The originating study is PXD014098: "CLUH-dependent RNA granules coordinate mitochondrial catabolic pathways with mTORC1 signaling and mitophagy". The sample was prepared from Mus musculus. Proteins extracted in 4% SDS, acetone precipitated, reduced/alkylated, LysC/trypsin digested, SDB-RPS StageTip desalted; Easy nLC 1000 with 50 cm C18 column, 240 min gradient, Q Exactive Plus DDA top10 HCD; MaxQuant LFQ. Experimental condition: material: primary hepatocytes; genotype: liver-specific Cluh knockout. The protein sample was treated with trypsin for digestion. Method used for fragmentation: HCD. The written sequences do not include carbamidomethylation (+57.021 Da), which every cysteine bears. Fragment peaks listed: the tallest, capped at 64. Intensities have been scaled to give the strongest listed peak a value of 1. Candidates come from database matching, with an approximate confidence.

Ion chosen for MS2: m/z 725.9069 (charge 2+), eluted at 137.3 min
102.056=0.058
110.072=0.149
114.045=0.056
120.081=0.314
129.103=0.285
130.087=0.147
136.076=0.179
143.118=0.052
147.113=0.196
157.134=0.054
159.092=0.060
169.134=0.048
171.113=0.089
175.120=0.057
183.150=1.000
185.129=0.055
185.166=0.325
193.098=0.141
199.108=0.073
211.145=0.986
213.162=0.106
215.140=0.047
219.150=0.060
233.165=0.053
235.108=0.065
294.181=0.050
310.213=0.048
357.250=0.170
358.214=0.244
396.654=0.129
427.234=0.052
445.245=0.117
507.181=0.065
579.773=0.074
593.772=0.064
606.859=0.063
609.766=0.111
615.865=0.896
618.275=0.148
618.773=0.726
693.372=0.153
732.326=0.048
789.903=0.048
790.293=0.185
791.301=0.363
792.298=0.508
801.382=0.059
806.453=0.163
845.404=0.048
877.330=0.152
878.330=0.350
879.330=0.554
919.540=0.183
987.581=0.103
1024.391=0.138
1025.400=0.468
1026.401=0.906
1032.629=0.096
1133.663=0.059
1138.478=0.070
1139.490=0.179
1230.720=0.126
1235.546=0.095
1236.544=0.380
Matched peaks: imm(E) 102.056, imm(F) 120.081, y1-H2O 129.103, y1-NH3 130.087, imm(Y) 136.076, y1 147.113, a2 193.098, y11-H2O++ 606.859, y11++ 615.865, y6 693.372, y7 806.453, y8 919.540, y9 1032.629, y10 1133.663, y11 1230.720
Proposed sequence: GYPTLLLFRGGEK (0.99)
Chemical formula: C68H107N17O18 | Calculated mass: 1449.7980 Da | Error: +0.9 ppm | Share of listed intensity explained: 23% | Cleavages seen: 7 of 12 | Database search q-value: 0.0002 | Order not shown by the fragments: G1-Y2, F8-E12